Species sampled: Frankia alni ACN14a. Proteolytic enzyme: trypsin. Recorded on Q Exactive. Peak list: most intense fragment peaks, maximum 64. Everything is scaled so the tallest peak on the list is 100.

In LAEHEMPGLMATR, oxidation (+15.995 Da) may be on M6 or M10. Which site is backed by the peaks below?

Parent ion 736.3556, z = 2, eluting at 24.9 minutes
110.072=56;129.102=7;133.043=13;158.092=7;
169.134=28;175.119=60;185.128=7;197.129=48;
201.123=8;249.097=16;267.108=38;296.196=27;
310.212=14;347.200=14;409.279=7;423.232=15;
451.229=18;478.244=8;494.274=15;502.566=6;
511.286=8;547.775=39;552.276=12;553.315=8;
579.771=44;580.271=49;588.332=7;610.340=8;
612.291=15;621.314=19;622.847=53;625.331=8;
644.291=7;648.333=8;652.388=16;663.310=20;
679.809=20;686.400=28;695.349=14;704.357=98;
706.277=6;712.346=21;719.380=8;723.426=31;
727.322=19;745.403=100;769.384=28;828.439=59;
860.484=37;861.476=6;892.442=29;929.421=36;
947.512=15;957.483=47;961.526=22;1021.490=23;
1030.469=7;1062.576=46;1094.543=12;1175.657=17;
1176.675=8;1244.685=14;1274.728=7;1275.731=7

LAEHEM(+15.99)PGLMATR, modified at M6. Take y4 at 478.244 and y7 at 745.403: this evidence fits M6 and not M10.

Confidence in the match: 0.99
Assignments:
110.072: H immonium
158.092: y1-NH3
175.119: y1
185.128: b2
347.200: y3
423.232: a4
451.229: b4
478.244: y4
547.775: y10-CH4SO++
552.276: a5
579.771: y10++
580.271: b5
612.291: y11-CH4SO++
644.291: y11++
663.310: b6-CH4SO
679.809: y12++
704.357: p-CH4SO++
745.403: y7
828.439: y8-CH4SO
892.442: y8
957.483: y9-CH4SO
1021.490: y9
1094.543: y10-CH4SO